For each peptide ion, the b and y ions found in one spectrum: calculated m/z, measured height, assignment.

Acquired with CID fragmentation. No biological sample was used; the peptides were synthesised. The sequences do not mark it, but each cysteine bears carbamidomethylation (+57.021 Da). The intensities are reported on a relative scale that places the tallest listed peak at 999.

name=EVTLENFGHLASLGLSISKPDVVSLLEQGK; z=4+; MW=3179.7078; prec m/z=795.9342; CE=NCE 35
# Product m/z, Abund, assignment
330.166, 20, b3
332.193, 30, y3
344.205, 30, y6²⁺
387.721, 50, y7²⁺
437.256, 40, y8²⁺
438.254, 10, y12³⁺
443.250, 100, b4
461.235, 230, y4
467.265, 10, y13³⁺
504.959, 20, y14³⁺
514.246, 10, b9²⁺
544.303, 10, y10²⁺
570.788, 20, b10²⁺
571.665, 20, y16³⁺
572.293, 30, b5
574.320, 569, y5
592.830, 80, y11²⁺
606.306, 40, b11²⁺
628.366, 30, y18³⁺
649.822, 60, b12²⁺
656.877, 320, y12²⁺
666.362, 50, b19³⁺
681.056, 30, y20³⁺
686.336, 20, b6
687.404, 220, y6
698.713, 90, b20³⁺
700.393, 370, y13²⁺
706.364, 80, b13²⁺
718.751, 30, y21³⁺
734.875, 200, b14²⁺
737.055, 50, b21³⁺
756.935, 370, y14²⁺
764.437, 110, y22³⁺
770.078, 140, b22³⁺
774.436, 589, y7
783.444, 120, y23³⁺
800.451, 10, y15²⁺
832.467, 200, y24³⁺
833.404, 70, b7
834.933, 170, b16²⁺
856.993, 330, y16²⁺
869.806, 60, b25³⁺
870.481, 250, y25³⁺
873.504, 200, y8
885.504, 789, y17²⁺
890.425, 40, b8
891.475, 50, b17²⁺
907.500, 400, b26³⁺
913.496, 320, y26³⁺
934.991, 230, b18²⁺
942.046, 110, y18²⁺
950.515, 50, b27³⁺
951.190, 280, y27³⁺
972.572, 40, y9
985.562, 999, y19²⁺
993.201, 80, b28³⁺
999.039, 100, b19²⁺
1012.208, 120, b29³⁺
1017.896, 50, y29³⁺
1021.081, 40, y20²⁺
1027.484, 50, b9
1047.565, 40, b20²⁺
1077.623, 20, y21²⁺
1087.599, 70, y10
1105.079, 60, b21²⁺
1140.568, 10, b10
1146.152, 170, y22²⁺
1154.613, 350, b22²⁺
1184.652, 120, y11
1204.147, 140, b23²⁺
1211.605, 40, b11
1248.197, 100, y24²⁺
1298.638, 20, b12
1304.205, 40, b25²⁺
1305.219, 40, y25²⁺
1312.747, 10, y12
1411.722, 20, b13
1468.743, 10, b14

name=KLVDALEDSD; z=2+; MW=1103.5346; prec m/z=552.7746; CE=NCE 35
# Product m/z, Abund, assignment
221.077, 180, y2
242.186, 40, b2
336.104, 200, y3
341.255, 340, b3
385.226, 40, b7²⁺
442.740, 80, b8²⁺
456.282, 180, b4
465.146, 519, y4
486.256, 759, b9²⁺
527.319, 400, b5
578.230, 290, y5
640.403, 999, b6
649.268, 120, y6
764.294, 400, y7
769.445, 919, b7
863.363, 70, y8
884.472, 470, b8
971.504, 400, b9

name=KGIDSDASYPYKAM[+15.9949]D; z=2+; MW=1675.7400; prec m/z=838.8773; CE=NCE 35
# Product m/z, Abund, assignment
281.080, 40, y2
299.208, 20, b3
352.117, 60, y3
414.235, 150, b4
480.212, 110, y4
495.715, 50, y8²⁺
501.267, 20, b5
517.743, 10, b10²⁺
531.234, 30, y9²⁺
588.747, 10, y10²⁺
599.275, 30, b11²⁺
616.294, 260, b6
643.276, 40, y5
663.322, 40, b12²⁺
687.331, 120, b7
689.777, 170, y12²⁺
698.841, 470, b13²⁺
740.328, 999, y6
746.319, 40, y13²⁺
772.359, 240, b14²⁺
774.363, 490, b8
903.392, 150, y7
937.426, 879, b9
990.424, 130, y8
1034.479, 30, b10
1061.461, 240, y9
1176.488, 40, y10
1197.542, 300, b11
1263.520, 230, y11
1325.637, 250, b12
1378.547, 80, y12
1396.674, 60, b13
1491.631, 10, y13
1548.652, 70, y14

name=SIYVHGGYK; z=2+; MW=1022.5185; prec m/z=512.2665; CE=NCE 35
# Product m/z, Abund, assignment
201.123, 130, b2
281.143, 30, y5²⁺
330.677, 10, y6²⁺
364.187, 150, b3
367.198, 20, y3
412.208, 999, y7²⁺
424.219, 150, y4
463.255, 40, b4
468.751, 60, y8²⁺
561.278, 340, y5
600.314, 60, b5
657.336, 10, b6
660.346, 320, y6
823.410, 899, y7
877.420, 50, b8

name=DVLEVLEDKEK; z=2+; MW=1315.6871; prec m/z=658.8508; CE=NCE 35
# Product m/z, Abund, assignment
215.103, 180, b2
276.155, 60, y2
328.187, 140, b3
404.250, 270, y3
430.740, 30, y7²⁺
457.229, 370, b4
495.261, 70, y8²⁺
519.277, 230, y4
551.803, 999, y9²⁺
556.298, 250, b5
585.798, 10, b10²⁺
601.337, 220, y10²⁺
648.320, 320, y5
669.382, 80, b6
761.404, 749, y6
798.424, 110, b7
860.472, 679, y7
913.451, 110, b8
989.515, 529, y8
1041.546, 30, b9
1102.599, 230, y9
1170.589, 150, b10

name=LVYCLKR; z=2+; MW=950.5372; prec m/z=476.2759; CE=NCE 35
# Product m/z, Abund, assignment
175.119, 80, y1
213.160, 120, b2
288.668, 20, y4²⁺
303.214, 50, y2
370.200, 999, y5²⁺
376.223, 30, b3
389.220, 110, b6²⁺
416.298, 100, y3
419.734, 270, y6²⁺
536.254, 40, b4
576.329, 170, y4
649.338, 50, b5
739.392, 779, y5
777.433, 40, b6
838.460, 20, y6

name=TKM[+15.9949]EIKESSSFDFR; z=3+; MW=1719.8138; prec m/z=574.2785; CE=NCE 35
# Product m/z, Abund, assignment
175.119, 20, y1
230.150, 90, b2
322.187, 999, y2
374.207, 30, b6²⁺
377.185, 30, b3
379.677, 10, y6²⁺
437.214, 90, y3
438.728, 90, b7²⁺
482.244, 60, b8²⁺
487.714, 40, y8²⁺
506.228, 80, b4
525.760, 70, b9²⁺
551.762, 90, y9²⁺
584.283, 100, y4
608.304, 110, y10²⁺
619.312, 150, b5
642.811, 30, b11²⁺
671.315, 160, y5
672.825, 90, y11²⁺
700.324, 909, b12²⁺
746.343, 959, y12²⁺
747.407, 180, b6
758.347, 130, y6
773.858, 30, b13²⁺
810.390, 10, y13²⁺
845.379, 170, y7
876.450, 20, b7
963.482, 10, b8
974.421, 80, y8

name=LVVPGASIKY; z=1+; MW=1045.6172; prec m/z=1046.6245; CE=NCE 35
# Product m/z, Abund, assignment
310.176, 10, y2
510.292, 30, y4
537.340, 30, b6
581.329, 10, y5
624.372, 60, b7
638.351, 80, y6
735.404, 999, y7
737.456, 160, b8
834.472, 200, y8
865.551, 200, b9

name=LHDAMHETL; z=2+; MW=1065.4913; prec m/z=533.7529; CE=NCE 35
# Product m/z, Abund, assignment
233.150, 80, y2
251.150, 340, b2
351.168, 50, y6²⁺
353.160, 60, b6²⁺
362.192, 30, y3
366.177, 80, b3
417.682, 260, b7²⁺
437.214, 30, b4
468.206, 999, b8²⁺
477.211, 390, y8²⁺
499.251, 80, y4
568.255, 60, b5
630.292, 30, y5
701.329, 80, y6
705.314, 110, b6
816.356, 430, y7
834.356, 150, b7
935.404, 40, b8
953.415, 10, y8

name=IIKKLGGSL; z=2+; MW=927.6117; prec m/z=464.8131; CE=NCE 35
# Product m/z, Abund, assignment
219.134, 10, y2
227.175, 140, b2
242.186, 10, b4²⁺
351.729, 200, y7²⁺
399.266, 30, b8²⁺
408.271, 410, y8²⁺
446.261, 40, y5
483.365, 20, b4
574.356, 200, y6
596.449, 30, b5
653.471, 10, b6
702.451, 999, y7
710.492, 10, b7
797.524, 20, b8
815.535, 70, y8